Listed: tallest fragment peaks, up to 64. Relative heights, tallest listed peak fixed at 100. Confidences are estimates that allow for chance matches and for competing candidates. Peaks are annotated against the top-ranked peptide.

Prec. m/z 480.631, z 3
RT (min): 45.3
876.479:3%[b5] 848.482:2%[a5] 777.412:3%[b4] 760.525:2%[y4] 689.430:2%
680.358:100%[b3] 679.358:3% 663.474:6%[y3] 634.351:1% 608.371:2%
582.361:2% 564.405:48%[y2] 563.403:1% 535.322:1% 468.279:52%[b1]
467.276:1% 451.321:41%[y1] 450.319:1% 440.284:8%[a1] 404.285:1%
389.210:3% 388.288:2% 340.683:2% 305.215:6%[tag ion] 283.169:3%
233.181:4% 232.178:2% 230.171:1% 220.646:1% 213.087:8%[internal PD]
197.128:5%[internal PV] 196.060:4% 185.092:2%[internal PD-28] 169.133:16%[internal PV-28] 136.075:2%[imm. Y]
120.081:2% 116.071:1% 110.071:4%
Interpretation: [TMTpro]-YPDPVIK[TMTpro] 99%
Chemical formula: C56[13C]14H112N10[15N]4O17; Monoisotopic mass: 1438.8681 Da; Matched intensity: 87%; Cleavages seen: 5 of 6; From protein: Small ribosomal subunit protein eS4, Y isoform 1 (RPS4Y1, P22090); Protein positions: 149-155; Organism: Homo sapiens; Neutral mass: 1438.871 Da

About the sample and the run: The sample was obtained from Homo sapiens. Conditions of this sample: material: cells. Proteins were cut into peptides with trypsin. MS/MS fragmentation: HCD.